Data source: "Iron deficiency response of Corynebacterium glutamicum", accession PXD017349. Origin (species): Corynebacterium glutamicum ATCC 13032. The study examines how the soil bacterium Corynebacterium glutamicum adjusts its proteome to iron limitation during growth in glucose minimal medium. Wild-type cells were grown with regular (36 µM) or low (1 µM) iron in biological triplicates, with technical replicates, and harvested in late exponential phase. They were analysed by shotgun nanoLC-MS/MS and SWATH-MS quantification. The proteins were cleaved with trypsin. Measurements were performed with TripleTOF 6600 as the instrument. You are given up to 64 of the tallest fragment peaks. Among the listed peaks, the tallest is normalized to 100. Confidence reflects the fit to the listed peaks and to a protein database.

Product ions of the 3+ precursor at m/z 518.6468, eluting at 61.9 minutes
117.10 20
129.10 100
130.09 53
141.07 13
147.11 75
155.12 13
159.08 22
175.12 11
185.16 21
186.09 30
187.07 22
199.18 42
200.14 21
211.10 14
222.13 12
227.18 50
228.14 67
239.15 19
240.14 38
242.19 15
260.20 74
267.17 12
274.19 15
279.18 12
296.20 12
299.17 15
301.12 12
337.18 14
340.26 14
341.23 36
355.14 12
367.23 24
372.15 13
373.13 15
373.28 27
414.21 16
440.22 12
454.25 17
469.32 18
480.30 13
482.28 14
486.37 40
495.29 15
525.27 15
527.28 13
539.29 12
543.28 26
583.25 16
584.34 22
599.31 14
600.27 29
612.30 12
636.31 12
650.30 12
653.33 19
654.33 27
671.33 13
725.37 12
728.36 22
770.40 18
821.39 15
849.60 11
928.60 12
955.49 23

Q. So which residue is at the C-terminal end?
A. Lysine, written K.

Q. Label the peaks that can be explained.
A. {"147.11": "y1", "260.20": "y2", "373.28": "y3", "486.37": "y4", "228.14": "b2", "469.32": "b4", "584.34": "b5", "770.40": "b7", "955.49": "b9", "129.10": "y1-H2O", "130.09": "y1-NH3", "200.14": "a2", "299.17": "ANI internal", "301.12": "DAN internal", "340.26": "IIL internal", "372.15": "ADAN internal"}

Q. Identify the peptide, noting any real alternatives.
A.
1. VQKIDADANIILIK	99%

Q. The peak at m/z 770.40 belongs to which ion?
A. At m/z 770.40: b7, corresponding to the first 7 residues (VQKIDAD), charge 1+.

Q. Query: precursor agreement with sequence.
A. Theory gives m/z 518.6469; the error is then -0.2 ppm.

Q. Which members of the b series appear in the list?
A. b2, b4, b5, b7 and b9.